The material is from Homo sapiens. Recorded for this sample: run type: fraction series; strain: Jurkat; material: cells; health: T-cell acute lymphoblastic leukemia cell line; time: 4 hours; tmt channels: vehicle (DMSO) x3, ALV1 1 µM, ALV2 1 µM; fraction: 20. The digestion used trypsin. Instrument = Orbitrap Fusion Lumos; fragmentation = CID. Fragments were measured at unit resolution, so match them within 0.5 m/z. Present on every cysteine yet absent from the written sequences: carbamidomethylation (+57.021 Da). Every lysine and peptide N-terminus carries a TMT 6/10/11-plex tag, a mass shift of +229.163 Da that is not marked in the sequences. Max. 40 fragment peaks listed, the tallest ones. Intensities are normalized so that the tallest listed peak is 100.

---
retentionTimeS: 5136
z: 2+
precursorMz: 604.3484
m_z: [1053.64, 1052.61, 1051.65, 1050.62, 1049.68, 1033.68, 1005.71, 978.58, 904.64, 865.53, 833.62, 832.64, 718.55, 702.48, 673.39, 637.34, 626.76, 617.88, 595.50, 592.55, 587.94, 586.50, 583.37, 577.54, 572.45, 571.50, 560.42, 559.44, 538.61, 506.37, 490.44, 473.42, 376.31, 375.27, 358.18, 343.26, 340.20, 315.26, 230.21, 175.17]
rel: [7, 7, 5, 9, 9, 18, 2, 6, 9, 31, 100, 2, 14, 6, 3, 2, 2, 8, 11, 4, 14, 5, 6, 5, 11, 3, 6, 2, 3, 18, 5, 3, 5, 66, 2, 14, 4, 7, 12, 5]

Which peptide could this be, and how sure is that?
IYVIDAER 0.99

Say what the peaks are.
[(175.17, "y1"), (315.26, "a1"), (343.26, "b1"), (358.18, "y3-NH3"), (375.27, "y3"), (376.31, "y3 iso1"), (473.42, "y4-NH3"), (490.44, "y4"), (506.37, "b2"), (577.54, "a3"), (586.50, "y5-NH3"), (595.50, "prec-H2O 2+"), (702.48, "y6"), (718.55, "b4"), (833.62, "b5"), (865.53, "y7"), (904.64, "b6"), (1005.71, "a7"), (1033.68, "b7")]